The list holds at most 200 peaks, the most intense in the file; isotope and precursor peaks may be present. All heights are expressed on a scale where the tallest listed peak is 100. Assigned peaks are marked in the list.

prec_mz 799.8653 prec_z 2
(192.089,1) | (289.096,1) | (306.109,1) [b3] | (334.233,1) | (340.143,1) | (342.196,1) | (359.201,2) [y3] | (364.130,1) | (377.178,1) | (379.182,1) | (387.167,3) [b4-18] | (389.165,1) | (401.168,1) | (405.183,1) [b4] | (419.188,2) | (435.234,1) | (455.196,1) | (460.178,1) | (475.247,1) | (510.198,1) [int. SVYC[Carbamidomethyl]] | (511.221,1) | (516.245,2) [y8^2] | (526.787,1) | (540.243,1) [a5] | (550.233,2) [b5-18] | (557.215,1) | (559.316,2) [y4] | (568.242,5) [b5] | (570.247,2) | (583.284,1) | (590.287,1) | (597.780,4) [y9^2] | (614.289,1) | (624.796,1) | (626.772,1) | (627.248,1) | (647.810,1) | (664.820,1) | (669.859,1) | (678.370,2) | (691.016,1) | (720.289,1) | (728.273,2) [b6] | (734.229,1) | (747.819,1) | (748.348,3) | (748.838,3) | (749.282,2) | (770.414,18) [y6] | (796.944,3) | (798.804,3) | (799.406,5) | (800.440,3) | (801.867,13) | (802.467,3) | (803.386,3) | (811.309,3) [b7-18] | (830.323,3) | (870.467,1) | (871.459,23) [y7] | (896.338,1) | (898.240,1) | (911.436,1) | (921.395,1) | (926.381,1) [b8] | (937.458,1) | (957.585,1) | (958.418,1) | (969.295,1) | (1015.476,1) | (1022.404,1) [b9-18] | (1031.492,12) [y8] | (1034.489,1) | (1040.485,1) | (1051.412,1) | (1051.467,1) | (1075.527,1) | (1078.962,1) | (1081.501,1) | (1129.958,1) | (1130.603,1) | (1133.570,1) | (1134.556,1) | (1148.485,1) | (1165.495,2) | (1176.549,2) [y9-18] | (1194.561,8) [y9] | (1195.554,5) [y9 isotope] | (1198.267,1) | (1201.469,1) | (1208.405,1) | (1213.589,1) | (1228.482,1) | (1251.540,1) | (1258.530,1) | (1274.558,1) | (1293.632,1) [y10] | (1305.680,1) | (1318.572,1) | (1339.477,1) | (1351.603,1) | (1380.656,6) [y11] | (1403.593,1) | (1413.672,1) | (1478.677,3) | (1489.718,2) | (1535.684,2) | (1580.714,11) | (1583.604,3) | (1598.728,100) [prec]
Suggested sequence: SMSVYC[Carbamidomethyl]TPNK[Lactyl]PSR
Chance of being right: 75%
Lower-ranked matches: none
Precursor neutral mass: 1597.716 Da

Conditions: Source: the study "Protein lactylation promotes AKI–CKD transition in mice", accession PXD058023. This sample is of Mus musculus origin. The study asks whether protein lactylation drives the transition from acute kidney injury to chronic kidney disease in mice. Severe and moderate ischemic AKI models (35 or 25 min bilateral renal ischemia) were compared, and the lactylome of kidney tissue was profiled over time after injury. Sample conditions: material: kidney. The protease here was trypsin. Note that the instrument was timsTOF Pro. Multiply charged fragments may be listed at their singly charged m/z, since the data were charge-deconvoluted.